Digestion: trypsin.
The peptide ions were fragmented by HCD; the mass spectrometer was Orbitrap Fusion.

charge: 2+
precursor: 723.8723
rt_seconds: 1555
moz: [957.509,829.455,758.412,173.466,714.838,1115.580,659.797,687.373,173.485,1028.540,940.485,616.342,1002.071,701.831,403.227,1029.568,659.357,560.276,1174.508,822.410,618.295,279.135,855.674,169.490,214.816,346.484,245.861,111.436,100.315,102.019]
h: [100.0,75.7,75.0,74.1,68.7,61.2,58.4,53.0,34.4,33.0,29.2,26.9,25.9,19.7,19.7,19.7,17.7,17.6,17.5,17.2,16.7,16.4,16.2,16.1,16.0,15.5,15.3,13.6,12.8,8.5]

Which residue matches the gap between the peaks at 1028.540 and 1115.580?
The interval measures 87.040 and matches serine (S), residue mass 87.032.

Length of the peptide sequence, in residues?
Length: 16 residues.

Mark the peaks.
y4 403.227
y7 +AAA 616.342
y8 +A 687.373
y9 +A 758.412
y10 +A 829.455
y11 +Q 957.509
y12 +A 1028.540
y13 +S 1115.580
b6 618.295
y11-NH3 940.485

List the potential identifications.
LAM[Oxidation]SAQAAAAAAAANK
Assignment confidence: 99%

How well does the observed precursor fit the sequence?
The calculated m/z comes out at 723.8721, for an error of +0.3 ppm.

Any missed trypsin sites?
No site was missed.